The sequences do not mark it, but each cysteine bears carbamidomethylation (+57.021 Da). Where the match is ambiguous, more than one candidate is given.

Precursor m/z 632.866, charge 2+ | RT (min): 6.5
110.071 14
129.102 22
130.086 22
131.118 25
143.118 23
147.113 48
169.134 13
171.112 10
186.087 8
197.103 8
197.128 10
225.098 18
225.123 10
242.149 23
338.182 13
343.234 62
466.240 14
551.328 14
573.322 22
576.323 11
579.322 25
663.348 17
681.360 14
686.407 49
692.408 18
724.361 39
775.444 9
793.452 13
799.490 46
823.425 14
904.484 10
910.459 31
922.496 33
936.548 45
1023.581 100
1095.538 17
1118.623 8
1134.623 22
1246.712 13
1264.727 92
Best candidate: LQSHLLTEPVK, firm
PTMs: none
Formula: C57H97N15O17
Share of listed intensity explained: 77%
Bonds covered: 9 of 10
Precursor neutral mass: 1263.717 Da
Order not fixed by the main ion series: P9-V10
Peaks accounted for:
y1: 147.11
y3: 343.23
y5: 573.32
y6: 686.41
y7: 799.49
y8: 936.55
y9: 1023.58
y10 2+: 576.32
b2: 242.15
b4: 466.24
b5: 579.32
b6: 692.41
b7: 793.45
b8: 922.50
b10: 1118.62
y1-H2O: 129.10
y1-NH3: 130.09
b2-NH3: 225.12
b7-H2O: 775.44
b8-H2O: 904.48
a5: 551.33
parent: 1264.73
PV-CO internal: 169.13
SH-CO internal: 197.10
PV internal: 197.13
SH internal: 225.10
SHL internal: 338.18
Imm-H: 110.07

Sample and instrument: Sample details: material: cells. The protease here was trypsin. Instrument of acquisition: Orbitrap Fusion Lumos.